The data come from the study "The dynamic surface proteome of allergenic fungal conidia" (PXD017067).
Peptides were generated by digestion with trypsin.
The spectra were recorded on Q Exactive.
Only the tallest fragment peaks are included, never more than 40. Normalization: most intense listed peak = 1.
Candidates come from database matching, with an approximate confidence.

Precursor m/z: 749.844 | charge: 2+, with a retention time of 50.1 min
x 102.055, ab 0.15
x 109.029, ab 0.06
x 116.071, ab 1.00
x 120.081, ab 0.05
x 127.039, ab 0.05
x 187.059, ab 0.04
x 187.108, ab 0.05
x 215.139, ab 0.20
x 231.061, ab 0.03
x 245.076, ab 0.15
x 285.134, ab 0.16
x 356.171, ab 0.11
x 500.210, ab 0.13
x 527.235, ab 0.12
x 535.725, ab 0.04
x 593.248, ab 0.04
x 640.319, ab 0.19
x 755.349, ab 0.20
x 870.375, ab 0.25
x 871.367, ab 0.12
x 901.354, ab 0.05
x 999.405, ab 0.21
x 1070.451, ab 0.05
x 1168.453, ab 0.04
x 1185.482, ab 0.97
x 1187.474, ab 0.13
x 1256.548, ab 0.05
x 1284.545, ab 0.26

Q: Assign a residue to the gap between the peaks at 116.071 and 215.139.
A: A residue mass of 99.068, that of valine (V), matches the observed gap of 99.068.

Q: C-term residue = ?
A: Proline, i.e. P.

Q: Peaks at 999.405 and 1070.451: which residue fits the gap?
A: Spacing 71.046 -> alanine (A), residue mass 71.037.

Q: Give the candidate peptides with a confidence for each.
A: FHAGNLDDEADVVP
Confidence in the match: 99%
Other possibilities: n/a

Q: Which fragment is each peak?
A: 116.071 [y1], 1185.482 [b11], 1284.545 [b12], 870.375 [b8], 999.405 [b9], 755.349 [b7], 215.139 [y2], 640.319 [b6], 285.134 [b2], 102.055 [immonium E], 245.076 [internal-DE], 500.210 [b9++], 527.235 [b5], 356.171 [b3], 1070.451 [b10], 1256.548 [a12], 120.081 [immonium F], 1168.453 [b11-NH3], 535.725 [b10++], 593.248 [b11++], 231.061 [internal-DD]

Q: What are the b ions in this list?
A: b2, b3, b5, b6, b7, b8, b9, b10, b11 and b12.

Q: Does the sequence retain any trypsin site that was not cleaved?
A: None.